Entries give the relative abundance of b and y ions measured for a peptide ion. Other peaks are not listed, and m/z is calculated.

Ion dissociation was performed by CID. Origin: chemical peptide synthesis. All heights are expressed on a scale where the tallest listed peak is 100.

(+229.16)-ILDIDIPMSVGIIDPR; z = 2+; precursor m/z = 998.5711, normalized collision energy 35
343.254 [9] b1
456.338 [12] b2
571.365 [58] b3
613.367 [2] y5
656.850 [2] y12^2
670.388 [4] y6
684.449 [14] b4
769.457 [8] y7
770.906 [10] y14^2
799.476 [100] b5
827.448 [6] y15^2
856.489 [5] y8
912.560 [58] b6
987.529 [2] y9
1009.613 [2] b7
1084.582 [62] y10
1140.654 [3] b8
1197.666 [67] y11
1227.686 [5] b9
1312.693 [20] y12
1326.754 [9] b10
1383.776 [3] b11
1425.777 [27] y13
1496.860 [5] b12
1540.804 [9] y14
1609.944 [4] b13
1653.888 [17] y15
1724.971 [91] b14
1822.023 [3] b15

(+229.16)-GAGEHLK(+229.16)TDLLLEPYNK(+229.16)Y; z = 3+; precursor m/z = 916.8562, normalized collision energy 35
358.229 [1] b2
397.722 [1] b6^2
415.250 [2] b3
457.253 [1] y5^2
539.339 [7] y2
544.293 [9] b4
576.351 [10] b7^2
626.874 [6] b8^2
653.382 [15] y3
681.352 [9] b5
684.388 [100] b9^2
740.930 [39] b10^2
748.914 [1] y10^2
794.436 [6] b6
797.472 [93] b11^2
799.437 [4] y11^2
816.445 [10] y4
854.014 [55] b12^2
918.535 [2] b13^2
967.062 [2] b14^2
978.066 [9] y12^2
1034.608 [7] y13^2
1042.541 [25] y6
1048.593 [3] b15^2
1103.138 [8] y14^2
1105.615 [6] b16^2
1155.625 [21] y7
1167.659 [2] y15^2
1196.170 [3] y16^2
1268.709 [6] y8
1367.768 [2] b9
1381.793 [23] y9
1480.852 [1] b10
1496.820 [2] y10
1593.937 [1] b11
1597.867 [2] y11
1836.063 [2] b13

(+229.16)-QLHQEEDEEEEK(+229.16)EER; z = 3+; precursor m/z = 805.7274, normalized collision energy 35
304.162 [14] y2
304.690 [2] b3^2
358.229 [17] b1
368.719 [5] b4^2
395.735 [14] y4^2
433.204 [6] y3
460.256 [15] y5^2
471.313 [18] b2
497.761 [5] b6^2
524.777 [20] y6^2
555.275 [13] b7^2
589.299 [22] y7^2
608.372 [19] b3
619.796 [7] b8^2
653.820 [100] y8^2
684.317 [6] b9^2
711.333 [20] y9^2
736.430 [12] b4
748.839 [8] b10^2
775.855 [20] y10^2
790.462 [12] y4
813.360 [1] b11^2
840.376 [8] y11^2
865.473 [14] b5
904.405 [8] y12^2
919.505 [4] y5
972.935 [21] y13^2
991.989 [11] b12^2
994.516 [11] b6
1029.477 [45] y14^2
1048.547 [5] y6
1056.510 [43] b13^2
1109.542 [54] b7
1121.032 [98] b14^2
1177.590 [4] y7
1238.585 [9] b8
1306.632 [5] y8
1367.628 [7] b9
1421.659 [2] y9
1496.670 [5] b10
1625.713 [6] b11

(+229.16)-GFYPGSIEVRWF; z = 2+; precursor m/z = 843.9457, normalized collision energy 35
287.192 [8] b1
352.166 [4] y2
425.235 [2] y6^2
434.260 [35] b2
468.751 [1] y7^2
508.267 [6] y3
545.788 [2] y9^2
597.323 [70] b3
607.335 [82] y4
627.319 [5] y10^2
668.367 [100] b10^2
694.376 [3] b4
700.854 [6] y11^2
736.378 [9] y5
751.398 [9] b5
761.406 [86] b11^2
849.462 [2] y6
936.494 [4] y7
951.514 [18] b7
993.515 [9] y8
1080.556 [85] b8
1090.568 [89] y9
1179.625 [13] b9
1253.631 [22] y10
1400.700 [7] y11

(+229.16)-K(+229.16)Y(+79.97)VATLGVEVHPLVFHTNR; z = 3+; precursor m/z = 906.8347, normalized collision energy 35
390.210 [2] y3
415.733 [1] b2^2
465.267 [2] b3^2
492.275 [5] y8^2
500.785 [4] b4^2
527.268 [5] y4
551.309 [2] b5^2
560.804 [4] y9^2
587.428 [3] b1
607.851 [5] b6^2
610.338 [2] y10^2
636.362 [28] b7^2
674.337 [16] y5
685.896 [14] b8^2
724.394 [2] y12^2
750.417 [74] b9^2
752.905 [4] y13^2
773.405 [8] y6
799.952 [53] b10^2
809.447 [4] y14^2
830.458 [4] b2
859.970 [15] y15^2
868.481 [87] b11^2
886.489 [17] y7
895.489 [2] y16^2
929.526 [2] b3
973.549 [7] b13^2
983.542 [100] y8
1000.563 [4] b4
1023.084 [13] b14^2
1066.538 [1] y18^2
1096.618 [7] b15^2
1101.611 [2] b5
1120.601 [32] y9
1165.147 [2] b16^2
1214.695 [4] b6
1215.671 [2] b17^2
1219.669 [9] y10
1271.717 [3] b7
1272.693 [7] b18^2
1348.712 [6] y11
1370.785 [5] b8
1447.781 [1] y12
1499.828 [6] b9
1504.802 [4] y13
1598.896 [8] b10

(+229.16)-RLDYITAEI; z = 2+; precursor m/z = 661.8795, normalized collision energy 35
386.271 [2] b1
389.226 [4] b4^2
433.229 [1] y4
445.768 [4] b5^2
496.292 [10] b6^2
499.355 [1] b2
531.811 [22] b7^2
596.332 [100] b8^2
614.382 [21] b3
709.377 [2] y6
777.446 [3] b4
890.530 [7] b5
991.577 [3] b6
1062.615 [6] b7
1191.657 [3] b8

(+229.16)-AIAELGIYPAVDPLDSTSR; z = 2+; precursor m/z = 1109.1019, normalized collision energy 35
414.291 [6] b2
450.231 [15] y4
485.328 [6] b3
565.258 [1] y5
614.371 [17] b4
727.455 [16] b5
775.394 [100] y7
784.477 [24] b6
890.421 [5] y8
897.561 [39] b7
989.490 [2] y9
1060.527 [51] y10
1157.580 [40] y11
1228.714 [2] b10
1320.643 [28] y12
1327.782 [6] b11
1433.727 [6] y13
1442.809 [58] b12
1490.749 [23] y14
1603.833 [9] y15
1732.875 [3] y16
1767.973 [9] b15
1803.912 [5] y17
1916.996 [2] y18

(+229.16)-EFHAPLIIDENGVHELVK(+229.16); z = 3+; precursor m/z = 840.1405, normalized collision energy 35
322.174 [8] b3^2
357.692 [12] b4^2
359.213 [18] b1
376.276 [63] y1
406.219 [11] b5^2
427.768 [43] y5^2
462.761 [42] b6^2
475.344 [57] y2
477.303 [4] y6^2
505.813 [20] y7^2
506.281 [28] b2
519.303 [39] b7^2
562.835 [13] y8^2
575.845 [8] b8^2
588.428 [84] y3
627.356 [26] y9^2
633.358 [46] b9^2
643.340 [45] b3
684.870 [7] y10^2
697.880 [14] b10^2
714.377 [91] b4
717.471 [93] y4
741.412 [16] y11^2
754.901 [22] b11^2
783.412 [96] b12^2
797.954 [9] y12^2
811.430 [9] b5
854.530 [100] y5
901.475 [62] b14^2
903.022 [46] y14^2
924.514 [16] b6
938.541 [24] y15^2
953.598 [10] y6
965.997 [94] b15^2
1007.070 [16] y16^2
1010.620 [20] y7
1022.539 [63] b16^2
1037.598 [25] b7
1072.073 [56] b17^2
1080.604 [18] y17^2
1124.662 [12] y8
1150.682 [16] b8
1253.705 [8] y9
1265.709 [37] b9
1368.732 [12] y10
1394.752 [11] b10
1481.816 [7] y11
1508.795 [5] b11
1565.816 [3] b12
1594.900 [1] y12
1664.885 [18] b13
1805.037 [2] y14

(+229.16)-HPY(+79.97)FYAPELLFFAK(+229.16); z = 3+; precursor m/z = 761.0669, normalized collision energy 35
367.229 [2] b1
376.276 [52] y1
427.771 [4] y5^2
447.313 [44] y2
464.282 [1] b2
484.313 [2] y6^2
509.225 [3] b5^2
544.744 [5] b6^2
548.834 [6] y7^2
593.270 [7] b7^2
594.381 [50] y3
597.360 [16] y8^2
632.879 [7] y9^2
657.792 [27] b8^2
707.312 [11] b3
714.410 [73] y10^2
741.450 [64] y4
770.876 [55] b10^2
844.410 [100] b11^2
854.380 [9] b4
917.944 [81] b12^2
953.463 [93] b13^2
957.986 [4] y13^2
967.618 [4] y6
1017.443 [6] b5
1088.480 [32] b6
1096.660 [2] y7
1185.533 [2] b7
1193.713 [2] y8
1427.814 [1] y10

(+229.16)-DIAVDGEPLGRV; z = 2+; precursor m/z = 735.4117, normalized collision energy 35
345.197 [26] b1
458.281 [16] b2
529.318 [28] b3
541.346 [67] y5
628.387 [31] b4
670.388 [2] y6
676.872 [21] b11^2
743.414 [100] b5
800.435 [7] b6
842.437 [13] y8
929.478 [64] b7
941.505 [10] y9
1012.542 [23] y10
1026.531 [2] b8
1125.626 [21] y11
1139.615 [3] b9
1196.636 [2] b10

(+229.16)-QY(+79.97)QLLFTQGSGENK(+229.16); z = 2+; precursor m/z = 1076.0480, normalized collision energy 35
358.229 [10] b1
376.276 [24] y1
474.751 [5] y7^2
490.319 [23] y2
601.258 [18] b2
619.361 [8] y3
676.383 [24] y4
711.893 [3] y11^2
729.317 [33] b3
763.415 [26] y5
775.922 [4] y12^2
820.436 [58] y6
842.401 [59] b4
897.437 [2] y13^2
948.495 [35] y7
955.485 [100] b5
1049.542 [96] y8
1102.554 [64] b6
1196.611 [90] y9
1203.601 [5] b7
1309.695 [45] y10
1331.660 [24] b8
1388.681 [10] b9
1422.779 [15] y11
1475.713 [3] b10
1532.735 [4] b11
1550.838 [9] y12
1661.777 [14] b12
1775.820 [12] b13
1793.867 [9] y13

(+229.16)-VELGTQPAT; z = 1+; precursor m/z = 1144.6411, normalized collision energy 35
458.281 [11] b2
571.365 [11] b3
628.387 [9] b4
687.367 [1] y7
729.434 [15] b5
816.410 [1] y8
857.493 [100] b6
954.546 [4] b7
1025.583 [27] b8

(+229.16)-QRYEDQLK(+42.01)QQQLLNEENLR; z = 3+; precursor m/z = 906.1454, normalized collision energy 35
288.203 [2] y2
339.200 [2] b3^2
358.229 [3] b1
402.246 [9] y3
403.722 [9] b4^2
444.233 [1] y7^2
461.235 [48] b5^2
514.330 [5] b2
525.264 [17] b6^2
531.289 [19] y4
564.804 [2] y9^2
581.806 [13] b7^2
660.331 [17] y5
666.859 [55] b8^2
677.393 [3] b3
692.863 [2] y11^2
730.888 [61] b9^2
774.374 [49] y6
777.915 [3] y12^2
794.918 [66] b10^2
806.436 [9] b4
834.457 [1] y13^2
858.947 [100] b11^2
887.458 [48] y7
898.487 [2] y14^2
915.489 [30] b12^2
921.463 [32] b5
972.031 [35] b13^2
1000.542 [41] y8
1020.521 [2] y16^2
1029.052 [22] b14^2
1049.521 [9] b6
1093.574 [21] b15^2
1128.601 [28] y9
1158.095 [3] b16^2
1162.605 [17] b7
1180.104 [10] y18^2
1215.117 [9] b17^2
1256.659 [18] y10
1271.659 [15] b18^2
1332.711 [14] b8
1384.718 [13] y11
1460.770 [7] b9
1554.823 [3] y12
1588.828 [2] b10
1795.966 [8] y14

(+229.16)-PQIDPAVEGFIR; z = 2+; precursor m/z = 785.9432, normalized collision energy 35
455.282 [6] b2
492.293 [16] y4
558.806 [3] y10^2
568.366 [6] b3
621.336 [3] y5
683.393 [94] b4
720.404 [2] y6
780.445 [2] b5
851.482 [4] b6
888.494 [100] y8
950.551 [5] b7
1003.521 [5] y9
1079.593 [11] b8
1116.605 [3] y10
1136.615 [2] b9
1283.683 [3] b10
1396.767 [4] b11